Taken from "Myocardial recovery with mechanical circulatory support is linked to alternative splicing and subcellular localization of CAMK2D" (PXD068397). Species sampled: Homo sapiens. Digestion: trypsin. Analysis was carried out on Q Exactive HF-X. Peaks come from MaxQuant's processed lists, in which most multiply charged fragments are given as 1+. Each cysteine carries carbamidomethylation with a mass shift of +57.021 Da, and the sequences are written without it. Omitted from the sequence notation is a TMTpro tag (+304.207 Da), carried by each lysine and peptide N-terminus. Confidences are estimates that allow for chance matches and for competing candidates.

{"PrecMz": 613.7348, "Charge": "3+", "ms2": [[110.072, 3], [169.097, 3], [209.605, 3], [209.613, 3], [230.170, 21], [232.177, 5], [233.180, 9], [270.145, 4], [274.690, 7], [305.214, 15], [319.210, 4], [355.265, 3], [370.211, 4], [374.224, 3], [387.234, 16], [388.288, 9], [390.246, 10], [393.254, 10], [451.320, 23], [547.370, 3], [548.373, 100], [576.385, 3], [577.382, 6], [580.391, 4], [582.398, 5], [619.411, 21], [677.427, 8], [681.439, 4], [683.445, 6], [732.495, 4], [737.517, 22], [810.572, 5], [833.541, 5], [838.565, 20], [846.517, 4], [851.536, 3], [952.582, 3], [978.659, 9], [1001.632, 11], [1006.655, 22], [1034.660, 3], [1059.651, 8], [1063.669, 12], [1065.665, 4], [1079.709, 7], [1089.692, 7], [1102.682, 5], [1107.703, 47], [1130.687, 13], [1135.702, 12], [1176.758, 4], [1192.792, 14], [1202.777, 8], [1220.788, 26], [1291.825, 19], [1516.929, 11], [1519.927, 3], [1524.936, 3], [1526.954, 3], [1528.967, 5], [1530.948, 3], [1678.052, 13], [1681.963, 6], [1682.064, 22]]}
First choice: KTPATLAPK
Posterior probability: 99%
Precursor mass error: +0.8 ppm; Backbone bonds with an ion: 7 of 8; From protein: Nascent polypeptide-associated complex subunit alpha, muscle-specific form (NACA, E9PAV3); Organism: Homo sapiens; Order not fixed by the main ion series: P3-A4
Peak identities:
169.097: internal PA
270.145: internal TPA
274.690: y2++
305.214: cleaved tag
451.320: y1+
548.373: y2+
619.411: y3+
732.495: y4+
737.517: b1+
810.572: a2+
833.541: y5+
838.565: b2+
978.659: a4+
1001.632: y7+
1006.655: b4+
1079.709: a5+
1089.692: b5-H2O+
1102.682: y8+
1107.703: b5+
1192.792: a6+
1202.777: b6-H2O+
1220.788: b6+
1291.825: b7+